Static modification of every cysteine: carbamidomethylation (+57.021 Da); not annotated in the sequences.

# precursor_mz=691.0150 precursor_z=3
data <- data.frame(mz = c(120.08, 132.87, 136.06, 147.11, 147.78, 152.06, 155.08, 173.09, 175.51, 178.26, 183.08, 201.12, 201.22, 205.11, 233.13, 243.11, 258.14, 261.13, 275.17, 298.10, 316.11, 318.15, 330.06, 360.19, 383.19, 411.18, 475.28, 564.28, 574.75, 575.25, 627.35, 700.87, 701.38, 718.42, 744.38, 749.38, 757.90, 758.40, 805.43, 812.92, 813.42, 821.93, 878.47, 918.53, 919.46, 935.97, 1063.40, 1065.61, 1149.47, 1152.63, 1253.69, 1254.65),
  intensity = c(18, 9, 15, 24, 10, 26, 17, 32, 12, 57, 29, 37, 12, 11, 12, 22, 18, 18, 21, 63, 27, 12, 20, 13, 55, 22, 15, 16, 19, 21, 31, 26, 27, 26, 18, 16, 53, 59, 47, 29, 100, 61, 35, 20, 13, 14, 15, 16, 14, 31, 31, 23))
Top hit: EADIQNFTSFISKDSIQK, probability 99%
Mods: none | Chemical formula: C91H143N23O32 | Mass error: -1.8 ppm | Share of listed intensity explained: 68% | Bonds covered: 14 of 17 | Protein: Enoyl-CoA delta isomerase 1, mitochondrial (Eci1, P42125) | Position in protein: 258-275 | Neutral mass: 2070.023 Da
Fragment ions: [(147.11, "y1"), (275.17, "y2"), (475.28, "y4"), (718.42, "y6"), (805.43, "y7"), (918.53, "y8"), (1065.61, "y9"), (1152.63, "y10"), (1253.69, "y11"), (627.35, "y11 2+"), (700.87, "y12 2+"), (757.90, "y13 2+"), (821.93, "y14 2+"), (878.47, "y15 2+"), (935.97, "y16 2+"), (316.11, "b3"), (258.14, "y2-NH3"), (701.38, "y6-NH3"), (749.38, "y13-NH3 2+"), (812.92, "y14-H2O 2+"), (813.42, "y14-NH3 2+"), (183.08, "b2-H2O"), (298.10, "b3-H2O"), (411.18, "b4-H2O"), (173.09, "a2"), (201.12, "IS internal"), (243.11, "QN internal"), (120.08, "Imm-F"), (758.40, "y13 2+ 13C")]

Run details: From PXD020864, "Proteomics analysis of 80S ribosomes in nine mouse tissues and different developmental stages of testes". organism=Mus musculus. The sample: material: liver; time: adult; extract: 80S ribosome (monosome) proteins. The digestion used trypsin. Mass spectrometer Orbitrap Fusion Lumos, fragmentation HCD.